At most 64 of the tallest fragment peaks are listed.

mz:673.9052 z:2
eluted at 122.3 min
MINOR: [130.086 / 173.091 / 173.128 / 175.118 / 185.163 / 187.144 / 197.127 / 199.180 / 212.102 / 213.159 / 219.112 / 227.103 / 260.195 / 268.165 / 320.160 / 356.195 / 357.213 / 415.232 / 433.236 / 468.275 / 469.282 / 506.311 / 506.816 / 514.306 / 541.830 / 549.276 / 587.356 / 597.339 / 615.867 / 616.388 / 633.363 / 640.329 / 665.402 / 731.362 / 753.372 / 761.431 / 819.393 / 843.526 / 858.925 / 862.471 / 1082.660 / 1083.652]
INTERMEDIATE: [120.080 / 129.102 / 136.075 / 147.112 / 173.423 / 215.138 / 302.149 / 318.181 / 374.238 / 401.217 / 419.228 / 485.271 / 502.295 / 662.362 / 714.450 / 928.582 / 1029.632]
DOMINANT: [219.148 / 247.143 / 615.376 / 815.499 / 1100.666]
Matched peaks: {"y_1": 147.112, "y_2": 260.195, "y_3": 374.238, "y_4": 502.295, "y_5": 615.376, "y_6": 714.450, "y_7": 815.499, "y_8": 928.582, "y_9": 1029.632, "y_10": 1100.666, "b_2": 247.143, "b_3": 318.181, "b_4": 419.228, "b_6": 633.363, "y_1-H2O": 129.102, "y_1-NH3": 130.086, "y_3-NH3": 357.213, "y_4-NH3": 485.271, "y_9-H2O 2+": 506.311, "y_10-H2O": 1082.660, "y_10-NH3": 1083.652, "y_10-H2O 2+": 541.830, "b_4-H2O": 401.217, "b_5-H2O": 514.306, "a_2": 219.148, "prec-NH3 2+": 665.402, "AT internal": 173.091, "VL-CO internal": 185.163, "TL-CO internal": 187.144, "TL-H2O internal": 197.127, "VL internal": 213.159, "TL internal": 215.138, "FA internal": 219.112, "FAT-H2O internal": 302.149, "FAT internal": 320.160, "LQN internal": 356.195, "imm(F)": 120.080, "y_9-H2O 2+ isotope": 506.816}
Possible identities:
* VFATLTVLQNLK, firm, 99%
Modifications: none | Calculated mass: 1345.7969 Da | Mass error: -0.8 ppm | Share of listed intensity explained: 79% | Cleavages seen: 10 of 11 | Measured neutral mass: 1345.796 Da | Order not shown by the fragments: V1-F2

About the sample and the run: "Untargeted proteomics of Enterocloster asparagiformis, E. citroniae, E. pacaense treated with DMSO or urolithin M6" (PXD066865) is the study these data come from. Anaerobic cultures treated 4 h with 50 µM urolithin M6 or DMSO; cells pelleted, PBS-washed, sonicated in Tris/NaCl lysis buffer with protease inhibitors; soluble proteins analysed by untargeted LC-MS/MS on an Orbitrap Fusion. Recorded for this sample: material: cell lysate; treatment: vehicle (DMSO); time: 4 h. Proteins were subjected to digestion with trypsin. The experiment used Orbitrap Fusion as its mass spectrometer.